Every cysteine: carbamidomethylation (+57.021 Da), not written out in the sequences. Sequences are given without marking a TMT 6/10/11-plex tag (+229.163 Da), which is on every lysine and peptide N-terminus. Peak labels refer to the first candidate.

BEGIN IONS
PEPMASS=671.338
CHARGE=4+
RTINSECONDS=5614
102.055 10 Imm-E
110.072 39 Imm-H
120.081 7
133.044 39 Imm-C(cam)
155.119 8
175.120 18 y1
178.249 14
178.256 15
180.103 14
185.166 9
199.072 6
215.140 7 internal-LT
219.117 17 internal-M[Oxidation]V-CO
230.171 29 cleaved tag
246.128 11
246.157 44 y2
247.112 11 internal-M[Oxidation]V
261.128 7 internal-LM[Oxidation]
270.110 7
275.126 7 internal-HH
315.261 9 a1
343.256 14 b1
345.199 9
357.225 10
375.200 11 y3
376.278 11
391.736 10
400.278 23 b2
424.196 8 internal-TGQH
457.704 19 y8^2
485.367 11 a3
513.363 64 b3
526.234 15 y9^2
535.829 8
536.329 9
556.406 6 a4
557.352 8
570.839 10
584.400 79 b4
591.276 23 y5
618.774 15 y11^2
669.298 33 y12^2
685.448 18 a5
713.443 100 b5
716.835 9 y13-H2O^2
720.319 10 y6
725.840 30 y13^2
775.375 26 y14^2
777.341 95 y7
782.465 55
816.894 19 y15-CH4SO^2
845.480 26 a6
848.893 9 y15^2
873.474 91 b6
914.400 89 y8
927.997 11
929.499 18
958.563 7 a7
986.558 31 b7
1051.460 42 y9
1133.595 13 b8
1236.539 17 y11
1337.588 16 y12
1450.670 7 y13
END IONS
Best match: IGLAECLM[Oxidation]VLTGQHHGESEEAR
Confidence in the match: 99%
Lower-ranked matches: n/a
Theoretical neutral mass: 2681.3104 Da
Cleavages seen: 19 of 21
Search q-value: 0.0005
Protein: Anaerobic ribonucleoside-triphosphate reductase (Dhaf_0351, B8G1P5)
Position in protein: 566-587
Organism: Desulfitobacterium hafniense
Residues whose order the peaks leave open: G12-Q13, S18-E19

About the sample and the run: Organism: Desulfitobacterium hafniense DCB-2. Desulfitobacterium hafniense strain DCB-2 was grown in six conditions (pyruvate fermentation and five respiratory combinations of electron donors: pyruvate, lactate, H2; and acceptors: fumarate, the organohalide 3-chloro-4-hydroxyphenylacetate) to identify proteins linked to each energy metabolism. Triplicate cultures (18 samples) were split over two TMT10plex sets with a pooled bridge channel, each set fractionated into 12 OFF-Gel fractions. The sample: strain: DCB-2; material: cells; extract: OFF-Gel peptide fraction; fraction: 03. The protein sample was treated with trypsin for digestion. The measurements used Orbitrap Fusion Lumos as the mass spectrometer and HCD for fragmentation.